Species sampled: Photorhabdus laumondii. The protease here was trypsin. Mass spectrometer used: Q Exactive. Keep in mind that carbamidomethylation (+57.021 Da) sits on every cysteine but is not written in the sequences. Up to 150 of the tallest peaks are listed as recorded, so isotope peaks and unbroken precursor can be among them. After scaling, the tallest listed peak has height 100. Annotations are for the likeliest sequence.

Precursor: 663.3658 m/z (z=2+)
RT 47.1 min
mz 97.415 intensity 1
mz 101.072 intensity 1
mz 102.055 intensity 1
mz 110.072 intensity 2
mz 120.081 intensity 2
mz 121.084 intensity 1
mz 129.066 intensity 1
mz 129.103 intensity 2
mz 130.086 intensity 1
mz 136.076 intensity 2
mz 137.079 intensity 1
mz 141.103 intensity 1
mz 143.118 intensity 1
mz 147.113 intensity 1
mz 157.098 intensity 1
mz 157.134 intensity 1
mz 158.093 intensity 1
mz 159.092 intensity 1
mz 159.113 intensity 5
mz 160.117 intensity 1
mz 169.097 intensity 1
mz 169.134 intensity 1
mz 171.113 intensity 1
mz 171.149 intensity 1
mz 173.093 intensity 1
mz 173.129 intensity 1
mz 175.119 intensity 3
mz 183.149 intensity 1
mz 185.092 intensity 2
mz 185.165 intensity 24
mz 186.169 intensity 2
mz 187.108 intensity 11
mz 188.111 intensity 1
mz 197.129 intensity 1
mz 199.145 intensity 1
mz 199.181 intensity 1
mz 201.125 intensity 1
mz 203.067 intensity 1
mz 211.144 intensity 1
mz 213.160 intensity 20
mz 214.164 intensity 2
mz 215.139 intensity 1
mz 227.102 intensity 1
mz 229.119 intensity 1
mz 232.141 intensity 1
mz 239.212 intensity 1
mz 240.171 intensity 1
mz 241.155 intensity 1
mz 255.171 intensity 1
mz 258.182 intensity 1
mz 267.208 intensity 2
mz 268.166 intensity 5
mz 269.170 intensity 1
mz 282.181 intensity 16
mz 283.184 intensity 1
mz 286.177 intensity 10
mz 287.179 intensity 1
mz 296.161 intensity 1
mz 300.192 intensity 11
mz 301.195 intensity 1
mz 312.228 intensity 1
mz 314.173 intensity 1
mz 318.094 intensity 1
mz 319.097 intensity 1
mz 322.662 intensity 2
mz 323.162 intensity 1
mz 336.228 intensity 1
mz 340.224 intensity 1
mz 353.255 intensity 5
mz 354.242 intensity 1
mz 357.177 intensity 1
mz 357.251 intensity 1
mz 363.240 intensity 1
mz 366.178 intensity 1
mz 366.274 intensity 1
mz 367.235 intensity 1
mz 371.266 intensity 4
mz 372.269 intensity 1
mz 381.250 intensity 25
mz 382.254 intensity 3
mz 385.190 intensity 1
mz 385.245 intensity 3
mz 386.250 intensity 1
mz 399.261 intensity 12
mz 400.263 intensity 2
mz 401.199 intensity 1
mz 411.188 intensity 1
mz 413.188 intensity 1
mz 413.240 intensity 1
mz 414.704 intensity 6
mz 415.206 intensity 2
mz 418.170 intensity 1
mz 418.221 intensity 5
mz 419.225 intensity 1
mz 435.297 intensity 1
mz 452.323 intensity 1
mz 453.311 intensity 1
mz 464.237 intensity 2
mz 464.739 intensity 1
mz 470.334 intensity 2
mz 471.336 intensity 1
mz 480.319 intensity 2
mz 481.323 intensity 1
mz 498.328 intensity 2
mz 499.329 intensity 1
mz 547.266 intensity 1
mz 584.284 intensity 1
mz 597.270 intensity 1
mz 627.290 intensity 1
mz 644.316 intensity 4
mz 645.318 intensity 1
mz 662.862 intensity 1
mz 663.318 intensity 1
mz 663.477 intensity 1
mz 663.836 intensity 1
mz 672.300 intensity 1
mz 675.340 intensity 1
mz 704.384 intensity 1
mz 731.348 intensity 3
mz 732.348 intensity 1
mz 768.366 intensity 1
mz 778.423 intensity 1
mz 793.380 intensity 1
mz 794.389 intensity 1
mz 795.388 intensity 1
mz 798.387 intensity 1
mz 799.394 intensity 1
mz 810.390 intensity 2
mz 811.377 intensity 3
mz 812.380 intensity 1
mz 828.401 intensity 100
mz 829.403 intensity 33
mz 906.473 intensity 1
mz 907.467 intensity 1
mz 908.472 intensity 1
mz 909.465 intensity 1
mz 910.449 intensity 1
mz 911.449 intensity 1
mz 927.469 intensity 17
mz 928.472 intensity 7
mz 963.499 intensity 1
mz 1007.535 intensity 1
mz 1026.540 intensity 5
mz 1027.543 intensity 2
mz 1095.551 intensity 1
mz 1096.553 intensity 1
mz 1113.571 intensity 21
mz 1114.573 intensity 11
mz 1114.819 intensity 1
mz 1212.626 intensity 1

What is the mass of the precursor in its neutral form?
A neutral mass of 1324.717 Da follows from (m/z − 1.00728) × 2.

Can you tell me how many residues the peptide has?
Number of residues: 12.

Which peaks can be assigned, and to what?
175.119: y(1)
232.141: y(2)
418.221: y(3)
547.266: y(4)
644.316: y(5)
731.348: y(6)
366.178: y(6)^2+
828.401: y(7)
414.704: y(7)^2+
927.469: y(8)
464.237: y(8)^2+
1026.540: y(9)
1113.571: y(10)
213.160: b(2)
300.192: b(3)
399.261: b(4)
498.328: b(5)
158.093: y(1)-17
627.290: y(5)-17
810.390: y(7)-18
811.377: y(7)-17
910.449: y(8)-17
1095.551: y(10)-18
1096.553: y(10)-17
282.181: b(3)-18
381.250: b(4)-18
480.319: b(5)-18
185.165: a(2)
371.266: a(4)
470.334: a(5)
157.098: int PS-28
159.113: int VS-28
169.097: int VS-18
169.134: int VP-28
171.149: int VV-28
185.092: int PS
187.108: int VS
197.129: int VP
199.145: int VV
227.102: int PE
268.166: int VSV-18
286.177: int VSV
385.245: int VSVV
411.188: int PSPE
413.188: int PEW
597.270: int PSPEW
102.055: immonium E
159.092: immonium W
160.117: int VS-28 isotope
186.169: a(2) isotope
188.111: int VS isotope
214.164: b(2) isotope
269.170: int VSV-18 isotope
283.184: b(3)-18 isotope
287.179: int VSV isotope
301.195: b(3) isotope
372.269: a(4) isotope
382.254: b(4)-18 isotope
386.250: int VSVV isotope
400.263: b(4) isotope
415.206: y(7)^2+ isotope
419.225: y(3) isotope
464.739: y(8)^2+ isotope
471.336: a(5) isotope
481.323: b(5)-18 isotope
499.329: b(5) isotope
645.318: y(5) isotope
732.348: y(6) isotope
812.380: y(7)-17 isotope
829.403: y(7) isotope
911.449: y(8)-17 isotope
928.472: y(8) isotope
1027.543: y(9) isotope
1114.573: y(10) isotope

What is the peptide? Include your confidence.
- LVSVVPSPEWGR (very strong, 99%)
Probable second peptide in the scan: YSIGQPFVYPR [z=2] - y(6) 778.423, b(7) 793.380, y(7) 906.473, y(8) 963.499